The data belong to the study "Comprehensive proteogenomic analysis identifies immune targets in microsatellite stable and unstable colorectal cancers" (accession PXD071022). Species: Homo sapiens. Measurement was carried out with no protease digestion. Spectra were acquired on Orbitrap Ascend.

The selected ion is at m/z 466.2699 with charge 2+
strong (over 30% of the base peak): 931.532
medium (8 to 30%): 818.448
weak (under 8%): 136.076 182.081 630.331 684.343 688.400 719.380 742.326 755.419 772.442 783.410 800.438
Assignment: SRTERAVL, probability 90%
Modified residues: none; Calculated mass: 930.5247 Da; Precursor mass error: +0.6 ppm; Explained intensity: 86%; Bonds covered: 3 of 7; Protein: Pumilio homolog 1 (PUM1, Q14671); Species: Homo sapiens; Neutral mass: 930.525 Da; Order taken from the database: S1-R2, T3-R5, A6-V7
Peak annotations: [(931.532, "prec"), (684.343, "b_6-NH3"), (688.400, "y_6"), (800.438, "b_7"), (783.410, "b_7-NH3"), (772.442, "a_7"), (630.331, "b_5")]